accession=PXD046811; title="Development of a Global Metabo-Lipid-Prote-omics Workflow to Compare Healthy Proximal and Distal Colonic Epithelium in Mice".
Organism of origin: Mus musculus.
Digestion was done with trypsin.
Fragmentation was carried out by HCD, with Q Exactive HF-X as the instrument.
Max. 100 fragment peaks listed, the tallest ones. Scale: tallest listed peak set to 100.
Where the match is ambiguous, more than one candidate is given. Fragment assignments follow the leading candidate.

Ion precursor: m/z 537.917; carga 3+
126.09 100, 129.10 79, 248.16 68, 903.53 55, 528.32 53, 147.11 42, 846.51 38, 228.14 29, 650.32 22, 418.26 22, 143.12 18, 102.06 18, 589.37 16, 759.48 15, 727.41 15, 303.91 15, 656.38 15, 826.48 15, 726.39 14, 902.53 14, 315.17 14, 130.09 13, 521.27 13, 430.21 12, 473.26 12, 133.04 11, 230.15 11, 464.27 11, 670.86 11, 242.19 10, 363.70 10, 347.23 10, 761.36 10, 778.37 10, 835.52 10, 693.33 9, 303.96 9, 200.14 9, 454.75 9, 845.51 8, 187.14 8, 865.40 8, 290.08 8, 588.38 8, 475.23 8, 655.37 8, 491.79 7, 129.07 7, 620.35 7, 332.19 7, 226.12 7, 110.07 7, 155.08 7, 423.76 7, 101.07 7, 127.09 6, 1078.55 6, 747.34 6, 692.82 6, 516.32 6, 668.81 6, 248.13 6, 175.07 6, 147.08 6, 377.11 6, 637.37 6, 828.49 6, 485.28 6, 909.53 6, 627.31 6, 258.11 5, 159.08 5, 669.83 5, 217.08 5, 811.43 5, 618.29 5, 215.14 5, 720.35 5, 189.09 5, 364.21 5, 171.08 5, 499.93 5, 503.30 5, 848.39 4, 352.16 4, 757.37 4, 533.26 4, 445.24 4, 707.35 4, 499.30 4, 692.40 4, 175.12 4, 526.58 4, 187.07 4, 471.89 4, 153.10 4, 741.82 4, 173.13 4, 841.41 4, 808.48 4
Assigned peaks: y1+ +K at 147.11 | y2+ +T at 248.16 | y4+ +C[Carbamidomethyl]I at 521.27 | y5+ +E at 650.32 | y6+ +Q at 778.37 | y7+ +S at 865.40 | b2+ +LK at 242.19 | b5+ +SEC[Carbamidomethyl] at 618.29 | b6+ +E at 747.34 | y1-H2O+ at 129.10 | y1-NH3+ at 130.09 | y2-H2O+ at 230.15 | y6-NH3+ at 761.36 | y7-NH3+ at 848.39 | immonium Q at 101.07 | immonium E at 102.06 | immonium C(cam) at 133.04
Best match: LKSEC[Carbamidomethyl]ESQEC[Carbamidomethyl]ITK
Posterior probability: 0.99
Mods: carbamidomethylation on C5 and carbamidomethylation on C10
Calculated monoisotopic mass: 1610.7280 Da
Matched intensity: 28%
Bond coverage: 8 of 12
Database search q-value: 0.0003
From protein: LanC-like protein 2 (Lancl2, Q9JJK2)
Protein's organism: Mus musculus